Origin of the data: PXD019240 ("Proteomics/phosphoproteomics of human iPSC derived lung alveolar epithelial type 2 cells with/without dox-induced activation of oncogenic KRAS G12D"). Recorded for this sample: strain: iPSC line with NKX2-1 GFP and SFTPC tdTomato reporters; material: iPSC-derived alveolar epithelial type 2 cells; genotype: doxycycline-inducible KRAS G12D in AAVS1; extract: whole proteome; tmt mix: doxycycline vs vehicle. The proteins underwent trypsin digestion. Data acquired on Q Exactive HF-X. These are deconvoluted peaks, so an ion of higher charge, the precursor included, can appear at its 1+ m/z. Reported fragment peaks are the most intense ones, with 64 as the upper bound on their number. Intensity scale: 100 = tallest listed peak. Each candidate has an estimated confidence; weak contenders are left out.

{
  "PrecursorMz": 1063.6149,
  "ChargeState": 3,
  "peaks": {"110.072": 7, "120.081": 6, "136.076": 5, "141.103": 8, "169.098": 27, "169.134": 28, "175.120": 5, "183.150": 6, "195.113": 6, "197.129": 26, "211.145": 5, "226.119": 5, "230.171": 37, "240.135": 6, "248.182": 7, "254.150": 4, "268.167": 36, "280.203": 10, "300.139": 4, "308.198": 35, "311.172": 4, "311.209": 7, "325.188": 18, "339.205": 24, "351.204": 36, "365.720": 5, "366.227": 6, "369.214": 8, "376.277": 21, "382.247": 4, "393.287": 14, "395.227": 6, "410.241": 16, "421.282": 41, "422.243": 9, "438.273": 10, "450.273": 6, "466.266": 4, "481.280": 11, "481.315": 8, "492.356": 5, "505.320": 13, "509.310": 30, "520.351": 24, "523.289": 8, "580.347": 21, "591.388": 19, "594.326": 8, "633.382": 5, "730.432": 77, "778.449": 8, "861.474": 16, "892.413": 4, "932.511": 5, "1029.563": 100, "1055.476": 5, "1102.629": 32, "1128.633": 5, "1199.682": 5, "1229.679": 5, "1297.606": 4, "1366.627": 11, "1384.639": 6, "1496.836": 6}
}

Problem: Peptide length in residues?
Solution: The peptide has 30 residues.

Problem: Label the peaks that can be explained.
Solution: 376.277 -> y_1, 505.320 -> y_2, 633.382 -> y_3, 730.432 -> y_4, 365.720 -> y_4^2+, 861.474 -> y_5, 932.511 -> y_6, 1029.563 -> y_7, 1128.633 -> y_8, 1229.679 -> y_9, 1496.836 -> y_12, 169.098 -> b_2, 240.135 -> b_3, 339.205 -> b_4, 410.241 -> b_5, 509.310 -> b_6, 580.347 -> b_7, 778.449 -> b_9, 1102.629 -> b_12, 1199.682 -> b_13, 141.103 -> a_2, 311.209 -> a_4, 382.247 -> a_5, 481.315 -> a_6, 169.134 -> internal-PV-CO, 183.150 -> internal-PI-CO, 195.113 -> internal-PP, 197.129 -> internal-PV, 211.145 -> internal-PI, 226.119 -> internal-QP, 268.167 -> internal-PAV, 300.139 -> internal-PAM, 308.198 -> internal-PPI, 325.188 -> internal-PVQ, 369.214 -> internal-VAPT, 395.227 -> internal-PTPV, 421.282 -> internal-PPII, 422.243 -> internal-PVQP, 438.273 -> internal-PAVAV, 520.351 -> internal-PPIIV, 523.289 -> internal-PTPVQ, 591.388 -> internal-PPIIVA, 230.171 -> tag ion

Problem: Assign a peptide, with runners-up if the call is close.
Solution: APAVAVAPTPVQPPIIVAPVATVPAMPQEK[+229.1629] - confident

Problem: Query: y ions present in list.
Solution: y1, y2, y3, y4, y5, y6, y7, y8, y9 and y12.